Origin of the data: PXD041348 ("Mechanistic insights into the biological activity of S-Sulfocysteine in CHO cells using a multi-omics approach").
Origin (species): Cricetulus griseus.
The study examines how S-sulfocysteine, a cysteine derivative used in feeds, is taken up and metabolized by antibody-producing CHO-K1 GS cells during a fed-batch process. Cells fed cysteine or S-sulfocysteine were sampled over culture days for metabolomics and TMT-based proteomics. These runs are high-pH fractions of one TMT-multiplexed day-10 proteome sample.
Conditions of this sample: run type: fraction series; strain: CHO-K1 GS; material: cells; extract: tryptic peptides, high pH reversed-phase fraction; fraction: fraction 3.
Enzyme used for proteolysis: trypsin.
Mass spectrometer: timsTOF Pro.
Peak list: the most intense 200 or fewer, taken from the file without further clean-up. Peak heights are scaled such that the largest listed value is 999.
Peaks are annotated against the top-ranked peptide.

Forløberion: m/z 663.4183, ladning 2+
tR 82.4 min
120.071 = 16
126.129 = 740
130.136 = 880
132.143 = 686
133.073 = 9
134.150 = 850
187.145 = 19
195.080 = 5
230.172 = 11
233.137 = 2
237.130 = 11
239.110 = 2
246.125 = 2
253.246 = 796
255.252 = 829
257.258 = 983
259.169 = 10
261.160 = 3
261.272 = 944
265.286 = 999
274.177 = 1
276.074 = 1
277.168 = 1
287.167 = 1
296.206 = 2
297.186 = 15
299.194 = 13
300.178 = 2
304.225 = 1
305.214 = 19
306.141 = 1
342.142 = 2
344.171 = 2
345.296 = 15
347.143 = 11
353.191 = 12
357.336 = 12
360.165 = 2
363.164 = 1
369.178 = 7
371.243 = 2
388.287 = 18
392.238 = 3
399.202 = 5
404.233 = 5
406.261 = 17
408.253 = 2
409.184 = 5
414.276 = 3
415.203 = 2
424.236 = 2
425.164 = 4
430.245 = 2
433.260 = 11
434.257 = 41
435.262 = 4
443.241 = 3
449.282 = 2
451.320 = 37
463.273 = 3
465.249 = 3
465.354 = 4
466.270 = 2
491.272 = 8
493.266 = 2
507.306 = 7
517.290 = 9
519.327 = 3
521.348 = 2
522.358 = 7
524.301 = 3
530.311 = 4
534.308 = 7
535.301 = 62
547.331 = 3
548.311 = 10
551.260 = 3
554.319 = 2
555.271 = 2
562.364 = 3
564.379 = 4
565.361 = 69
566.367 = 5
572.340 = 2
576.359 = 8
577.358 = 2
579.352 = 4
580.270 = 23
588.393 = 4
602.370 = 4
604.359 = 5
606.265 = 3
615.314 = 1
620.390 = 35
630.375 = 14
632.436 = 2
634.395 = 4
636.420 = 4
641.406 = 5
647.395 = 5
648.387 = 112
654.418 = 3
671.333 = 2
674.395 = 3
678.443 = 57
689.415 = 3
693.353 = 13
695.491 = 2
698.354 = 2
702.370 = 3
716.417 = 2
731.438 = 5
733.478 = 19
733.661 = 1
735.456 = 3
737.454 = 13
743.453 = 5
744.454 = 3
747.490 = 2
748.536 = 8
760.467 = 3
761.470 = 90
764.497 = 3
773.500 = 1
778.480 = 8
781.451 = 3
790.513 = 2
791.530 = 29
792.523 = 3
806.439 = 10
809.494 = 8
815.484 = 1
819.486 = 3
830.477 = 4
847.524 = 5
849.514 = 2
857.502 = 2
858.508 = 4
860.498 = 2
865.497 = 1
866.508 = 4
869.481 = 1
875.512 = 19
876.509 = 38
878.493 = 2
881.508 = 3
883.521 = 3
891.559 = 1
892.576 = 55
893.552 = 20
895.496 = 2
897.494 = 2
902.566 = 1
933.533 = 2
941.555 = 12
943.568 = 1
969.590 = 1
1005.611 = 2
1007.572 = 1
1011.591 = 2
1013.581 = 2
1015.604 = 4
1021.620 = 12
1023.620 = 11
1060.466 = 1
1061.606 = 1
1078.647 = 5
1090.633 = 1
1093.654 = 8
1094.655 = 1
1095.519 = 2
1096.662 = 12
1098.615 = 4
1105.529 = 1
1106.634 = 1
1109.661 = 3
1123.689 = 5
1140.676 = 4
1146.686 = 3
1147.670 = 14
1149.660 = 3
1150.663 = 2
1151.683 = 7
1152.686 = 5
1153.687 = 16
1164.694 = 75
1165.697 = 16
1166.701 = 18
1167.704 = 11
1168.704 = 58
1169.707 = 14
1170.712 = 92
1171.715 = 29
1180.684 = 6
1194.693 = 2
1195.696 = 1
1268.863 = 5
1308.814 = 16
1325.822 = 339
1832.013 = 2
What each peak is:
m/z 451.320: y1 +K(+304.21)
m/z 565.361: y3 +GG
m/z 678.443: y4 +I
m/z 791.530: y5 +I
m/z 892.576: y6 +T
m/z 434.257: b1 +(+304.21)-E
m/z 535.301: b2 +T
m/z 648.387: b3 +I
m/z 761.470: b4 +I
m/z 875.512: b6 +GG
m/z 517.290: b2-H2O
m/z 630.375: b3-H2O
m/z 743.453: b4-H2O
m/z 857.502: b6-H2O
m/z 406.261: a1
m/z 507.306: a2
m/z 620.390: a3
m/z 733.478: a4
m/z 847.524: a6
m/z 1325.822: p
m/z 305.214: whole tag
m/z 126.129: reporter
m/z 130.136: reporter
m/z 132.143: reporter
m/z 134.150: reporter
m/z 435.262: b1 M+1
m/z 566.367: y3 M+1
m/z 744.454: b4-H2O M+1
Candidate peptides:
#1 (+304.21)-ETIIGGK(+304.21), probability 70%
Observed mass: 1324.822 Da